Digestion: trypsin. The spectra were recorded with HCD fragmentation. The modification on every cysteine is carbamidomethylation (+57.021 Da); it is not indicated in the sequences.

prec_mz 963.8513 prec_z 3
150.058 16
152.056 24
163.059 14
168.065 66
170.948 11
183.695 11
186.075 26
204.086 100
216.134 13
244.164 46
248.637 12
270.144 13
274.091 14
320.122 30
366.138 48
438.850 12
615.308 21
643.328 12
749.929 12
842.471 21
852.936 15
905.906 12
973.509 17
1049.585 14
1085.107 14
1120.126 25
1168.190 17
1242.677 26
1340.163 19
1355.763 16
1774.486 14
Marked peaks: 244.164 y2 +PK | 615.308 y6 | 842.471 y8 +KV | 973.509 y9 +M | 1242.677 y12 +GVL | 1355.763 y13 +I | 1120.126 y23^2 | 852.936 b18^2 | 320.122 b3-18
Peptide call: YSSLAEAASKADGLAVIGVLMKVGEANPK (90%)
Modified residues: none
Formula: C127H213N33O41S
Calculated monoisotopic mass: 2888.5317 Da
Explained intensity: 30%
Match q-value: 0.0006
Neutral mass: 2888.532 Da